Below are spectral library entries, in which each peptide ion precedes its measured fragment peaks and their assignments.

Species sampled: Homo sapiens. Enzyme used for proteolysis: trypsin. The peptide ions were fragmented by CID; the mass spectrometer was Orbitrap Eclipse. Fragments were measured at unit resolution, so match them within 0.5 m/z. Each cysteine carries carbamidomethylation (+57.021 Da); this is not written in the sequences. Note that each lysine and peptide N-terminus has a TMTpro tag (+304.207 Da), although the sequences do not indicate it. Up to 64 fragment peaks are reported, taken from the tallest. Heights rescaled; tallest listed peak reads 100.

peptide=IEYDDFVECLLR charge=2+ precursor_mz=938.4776
353.2 12
418.3 21 b1
451.3 17
547.3 23 b2
561.3 21 y4
580.4 20
661.6 12
687.5 13
710.4 19 b3
728.4 11
736.8 12
805.6 12
809.6 13
825.4 65 b4
826.4 22 b4 isotope
840.6 12
845.5 11
856.5 11
857.6 11
871.5 25
872.6 54
874.1 16
879.4 16
880.5 15
882.1 16
892.8 14
893.7 13
894.6 11
904.1 11
907.3 21
908.5 12
910.5 16
912.5 12 a5
917.2 12
919.7 15
920.7 30
921.6 17
930.0 21
965.4 13
970.6 11
1051.6 100 y8
1052.6 54 y8 isotope
1053.7 15
1062.7 13
1063.8 16
1137.2 13
1147.6 19
1166.6 26 y9
1167.6 18 y9 isotope
1175.6 11
1315.6 15 b8
1329.6 16 y10
1330.6 17 y10 isotope
1458.7 20 y11
1459.7 23 y11 isotope
1701.9 12 b11
1715.9 13
1716.8 12
1717.8 15
1718.9 11
1720.0 24
1720.9 15
1721.9 24
1722.9 16
ID confidence: 99%

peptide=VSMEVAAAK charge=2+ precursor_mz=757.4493
305.2 11
376.2 52 a1
404.3 51 b1
451.3 100 y1
452.3 14 y1 isotope
491.2 25 b2
522.4 59 y2
549.2 12
552.3 43
553.4 19
554.5 16
593.4 46 y3
594.4 13
614.4 43
622.3 22 b3
644.6 14
664.4 57 y4
665.4 15 y4 isotope
688.4 20
713.5 29
723.4 12 a4
725.4 16
726.1 15
733.1 19
736.1 13
739.2 16
745.1 19
745.9 16
748.6 45 parent-H2O++
801.6 23
802.7 23
822.5 13 a5
826.6 13
850.5 70 b5
859.2 93
860.1 47
874.5 11 y6-H2O
892.5 23 y6
900.5 27
921.5 50 b6
922.5 16 b6 isotope
966.5 14
992.5 67 b7
993.5 17 b7 isotope
1023.6 14 y7
1057.5 15
1063.6 70 b8
1064.6 23 b8 isotope
1110.6 93 y8
1111.6 25 y8 isotope
1138.7 98
1139.7 24
1209.7 11
1281.8 11
1284.7 29
1352.7 52
1353.8 69
1354.8 58
1355.7 35
1356.8 79
1357.8 67
1358.7 97
1359.8 97
1360.8 27
ID confidence: 99%

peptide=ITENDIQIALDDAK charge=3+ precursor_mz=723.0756
415.2 6
451.3 75 y1
452.3 16 y1 isotope
495.9 9
505.1 11
522.3 19 y2
523.1 31
548.3 8
549.5 6
559.9 11 b7++
564.6 20
580.3 7
583.1 6
601.4 8
610.0 7
616.5 40 b8++
618.6 13
628.7 6
632.2 6
637.4 17 y3
638.4 13
652.0 100 b9++
653.2 9
666.3 15
670.3 6
671.4 9
673.5 7
675.0 27
675.9 12
679.4 7
680.5 8
684.5 8
698.4 10
699.7 17
701.0 6
705.3 15
708.6 55 b10++
710.8 16
714.1 9
734.3 9
735.7 8
752.4 25 y4
757.7 6
765.7 7
799.4 12
800.4 13
813.3 6
823.6 20 b12++
859.0 68 b13++
860.1 7
865.6 12 y5
866.5 6
914.8 8
936.5 9 y6
947.1 19
969.4 7
990.6 11 b6
994.5 6
996.6 11
1040.4 12
1118.6 8 b7
1128.5 8
1182.6 6
1231.7 10 b8
ID confidence: 99%

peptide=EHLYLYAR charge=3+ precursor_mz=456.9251
249.2 8
272.3 11
277.2 9
282.9 14
286.2 70 b2++
323.2 10
328.8 13
342.7 59 b3++
344.0 6
366.9 8
373.8 10
393.3 9
399.8 11 y6++
402.0 12
402.8 68
406.1 7
409.2 25 y3
410.2 23
411.6 11
412.7 6
416.3 20
424.3 53 b4++
428.3 11
430.6 12
434.3 26 b1
435.4 8 b1 isotope
436.4 10
438.9 6
441.4 12
442.4 24
443.3 9
444.7 14
445.4 8
448.3 19
451.3 56 parent-H2O+++
480.9 14 b5++
503.3 8
522.3 70 y4
523.4 25 y4 isotope
538.4 12
544.2 10
548.4 9
564.4 32
565.4 11
566.4 12
570.3 8
571.4 90 b2
572.4 10 b2 isotope
605.1 7
606.1 6
607.1 19
607.9 8
619.4 8
647.5 8
684.6 10
685.4 100 y5
686.4 29 y5 isotope
687.4 7
705.4 18
706.4 6
718.3 7
798.4 18 y6
804.5 24
805.4 8
ID confidence: 95%

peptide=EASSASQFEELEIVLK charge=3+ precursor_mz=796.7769
388.3 3
403.3 1
450.3 2
451.3 36 y1
452.3 6 y1 isotope
518.4 5
546.4 2 y2-H2O
553.9 6
563.3 2
564.4 27 y2
565.4 6 y2 isotope
566.3 1
580.4 2
618.7 1
627.5 3
642.0 2
645.5 2 y3-H2O
655.9 2
663.5 13 y3
664.4 4 y3 isotope
684.4 2
685.8 3 b10++
686.4 3
693.5 1
714.6 2
733.5 2
740.3 1
742.5 9 b11++
750.4 2
762.2 1
765.5 1
769.4 1
775.5 1
776.5 3
777.6 1
779.2 3
780.3 2
807.1 19 b12++
808.0 2
840.7 1
849.5 1
854.6 1
863.6 50 b13++
864.5 9
904.1 2
905.6 2 y5
912.3 1
913.2 100 b14++
914.0 15
915.1 2
965.5 2
969.7 54 b15++
970.6 12
978.5 1
979.5 1
1078.5 1
1079.4 1
1106.5 3
1107.7 4
1135.5 2
1136.5 2
1253.7 1
1370.7 1
ID confidence: 99%

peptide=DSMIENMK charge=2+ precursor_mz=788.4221
420.2 39 b1
451.3 41 y1
452.3 7 y1 isotope
507.3 10 b2
550.4 10
564.3 7 y2-H2O
582.3 17 y2
638.3 23 b3
672.5 9
673.8 7
679.3 9 y3-NH3
696.3 49 y3
697.4 7 y3 isotope
739.6 6
750.4 24
751.4 40 b4
752.3 8 b4 isotope
756.2 6
764.2 16
766.0 6
770.5 17
771.4 8
779.6 38 parent-H2O++
807.4 6 y4-H2O
825.4 40 y4
826.4 28
827.5 7
880.4 43 b5
881.4 9 b5 isotope
938.5 26 y5
939.5 7 y5 isotope
941.4 6
994.4 25 b6
995.4 9 b6 isotope
1026.4 10
1069.5 14 y6
1097.5 10 a7
1124.5 7
1125.5 42 b7
1126.5 12 b7 isotope
1143.4 6
1156.5 70 y7
1157.6 21 y7 isotope
1271.5 12
1343.6 9
1344.6 7
1346.6 27
1347.6 9
1397.6 7
1398.6 7
1400.6 6
1401.7 8
1402.6 7
1403.6 9
1404.6 6
1414.6 41
1415.6 67
1416.6 48
1417.6 50
1418.6 59
1419.6 72
1420.6 100
1421.6 90
1422.7 21
ID confidence: 99%